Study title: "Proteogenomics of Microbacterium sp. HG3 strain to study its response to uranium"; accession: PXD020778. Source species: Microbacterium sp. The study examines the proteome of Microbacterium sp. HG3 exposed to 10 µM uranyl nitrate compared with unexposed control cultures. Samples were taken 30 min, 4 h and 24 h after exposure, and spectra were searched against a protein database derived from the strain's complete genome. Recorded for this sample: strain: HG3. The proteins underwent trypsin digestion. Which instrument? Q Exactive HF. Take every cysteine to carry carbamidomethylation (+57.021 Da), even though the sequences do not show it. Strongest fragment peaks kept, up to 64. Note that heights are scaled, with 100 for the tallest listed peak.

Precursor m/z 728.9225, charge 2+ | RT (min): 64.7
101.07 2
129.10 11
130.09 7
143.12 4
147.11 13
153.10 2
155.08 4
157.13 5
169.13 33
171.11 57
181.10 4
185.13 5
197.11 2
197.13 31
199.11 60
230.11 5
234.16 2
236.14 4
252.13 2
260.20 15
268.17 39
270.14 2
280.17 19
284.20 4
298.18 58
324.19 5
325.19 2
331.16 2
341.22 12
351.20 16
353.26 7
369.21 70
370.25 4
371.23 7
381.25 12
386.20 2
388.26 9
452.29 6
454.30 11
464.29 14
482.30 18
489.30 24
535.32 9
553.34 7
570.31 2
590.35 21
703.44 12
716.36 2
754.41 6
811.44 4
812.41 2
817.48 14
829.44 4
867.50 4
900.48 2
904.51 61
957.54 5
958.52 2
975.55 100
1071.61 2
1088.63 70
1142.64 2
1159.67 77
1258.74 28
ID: TPVALASNLTTQLK (confidence 99%)
Error: +0.5 ppm
Explained intensity: 95%
Cleavages seen: 12 of 13
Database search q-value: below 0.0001
Peak annotations:
101.07 → immonium Q
129.10 → y1-H2O
130.09 → y1-NH3
147.11 → y1
157.13 → AL-CO internal
169.13 → PV-CO internal
171.11 → a2
181.10 → b2-H2O
185.13 → AL internal
197.13 → PV internal
199.11 → b2
230.11 → TQ internal
260.20 → y2
268.17 → PVA internal
280.17 → b3-H2O
284.20 → VAL internal
298.18 → b3
331.16 → TTQ internal
341.22 → a4
351.20 → b4-H2O
369.21 → b4
370.25 → y3-H2O
371.23 → y3-NH3
381.25 → PVAL internal
386.20 → LASN internal
388.26 → y3
452.29 → PVALA internal
454.30 → a5
464.29 → b5-H2O
482.30 → b5
489.30 → y4
535.32 → b6-H2O
553.34 → b6
590.35 → y5
703.44 → y6
754.41 → b8
817.48 → y7
867.50 → b9
904.51 → y8
957.54 → y9-H2O
958.52 → y9-NH3
975.55 → y9
1071.61 → y10-NH3
1088.63 → y10
1142.64 → y11-NH3
1159.67 → y11
1258.74 → y12